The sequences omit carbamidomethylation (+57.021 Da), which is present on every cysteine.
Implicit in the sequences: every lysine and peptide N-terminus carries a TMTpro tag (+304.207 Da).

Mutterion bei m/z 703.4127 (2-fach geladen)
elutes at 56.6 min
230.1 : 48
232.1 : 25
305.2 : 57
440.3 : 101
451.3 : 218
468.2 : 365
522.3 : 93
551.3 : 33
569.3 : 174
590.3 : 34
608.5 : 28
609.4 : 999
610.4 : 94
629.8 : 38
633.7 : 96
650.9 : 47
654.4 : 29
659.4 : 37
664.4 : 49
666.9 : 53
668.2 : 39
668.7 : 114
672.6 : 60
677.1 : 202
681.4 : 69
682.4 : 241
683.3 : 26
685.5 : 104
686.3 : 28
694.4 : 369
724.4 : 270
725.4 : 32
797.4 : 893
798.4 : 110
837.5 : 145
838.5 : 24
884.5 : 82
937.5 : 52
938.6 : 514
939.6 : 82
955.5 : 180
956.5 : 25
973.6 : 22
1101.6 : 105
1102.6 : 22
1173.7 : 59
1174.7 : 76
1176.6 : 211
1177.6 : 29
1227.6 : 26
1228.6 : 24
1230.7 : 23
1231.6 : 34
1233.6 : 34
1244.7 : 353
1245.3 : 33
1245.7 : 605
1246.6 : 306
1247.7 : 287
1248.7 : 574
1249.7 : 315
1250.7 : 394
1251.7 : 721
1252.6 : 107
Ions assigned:
- 451.3: y1
- 522.3: y2
- 609.4: y3
- 724.4: y4
- 837.5: y5
- 938.6: y6
- 468.2: b1
- 569.3: b2
- 682.4: b3
- 797.4: b4
- 884.5: b5
- 955.5: b6
- 551.3: b2-H2O
- 664.4: b3-H2O
- 937.5: b6-H2O
- 440.3: a1
- 654.4: a3
- 694.4: parent-H2O 2+
- 610.4: y3 iso1
- 683.3: b3 iso1
- 725.4: y4 iso1
- 798.4: b4 iso1
- 838.5: y5 iso1
- 939.6: y6 iso1
- 956.5: b6 iso1
Ranking:
1. YTIDSAK, 99%
Mods: only the fixed ones; Mass error: -0.1 ppm; Matched intensity: 49%; Backbone bonds with an ion: 6 of 6; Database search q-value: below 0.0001; Protein: Putative secreted solute-binding protein (KY5_6176, A0A291QI87); Protein positions: 221-227; Organism: Streptomyces formicae

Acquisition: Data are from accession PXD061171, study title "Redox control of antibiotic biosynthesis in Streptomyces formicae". The material is from Streptomyces formicae. Protein digestion was performed with trypsin. Precursors were fragmented using CID; instrument: Orbitrap Eclipse. Fragment tolerance: 0.5 m/z.